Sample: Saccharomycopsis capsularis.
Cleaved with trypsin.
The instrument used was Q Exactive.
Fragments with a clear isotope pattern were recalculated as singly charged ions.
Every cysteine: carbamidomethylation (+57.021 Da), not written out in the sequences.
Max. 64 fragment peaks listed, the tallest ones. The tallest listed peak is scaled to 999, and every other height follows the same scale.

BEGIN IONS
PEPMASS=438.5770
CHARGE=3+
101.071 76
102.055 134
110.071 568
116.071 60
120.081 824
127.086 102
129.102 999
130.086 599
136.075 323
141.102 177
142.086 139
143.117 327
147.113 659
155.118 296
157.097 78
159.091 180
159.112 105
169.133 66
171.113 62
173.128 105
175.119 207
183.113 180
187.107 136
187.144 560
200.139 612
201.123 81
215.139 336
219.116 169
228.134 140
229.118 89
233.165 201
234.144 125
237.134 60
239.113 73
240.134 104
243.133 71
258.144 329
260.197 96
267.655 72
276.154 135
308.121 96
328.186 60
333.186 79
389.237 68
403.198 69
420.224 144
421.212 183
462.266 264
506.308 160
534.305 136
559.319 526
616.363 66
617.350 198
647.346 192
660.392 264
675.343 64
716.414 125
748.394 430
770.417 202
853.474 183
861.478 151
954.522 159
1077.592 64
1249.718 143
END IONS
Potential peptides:
  M(ox)VLTHVDLIEK (prob. 99%)
Elemental formula: C58H100N14O18S; Monoisotopic mass: 1312.7061 Da; Mass error: +2.4 ppm
Matched peaks: 147.113: y1; 276.154: y2; 389.237: y3; 617.350: y5; 716.414: y6; 853.474: y7; 954.522: y8; 534.305: y9^2; 129.102: y1-H2O; 130.086: y1-NH3; 258.144: y2-H2O; 183.113: b2-CH4SO; 748.394: b7-CH4SO; 861.478: b8-CH4SO; 219.116: a2; 328.186: int. VDL; 102.055: imm. E; 110.071: imm. H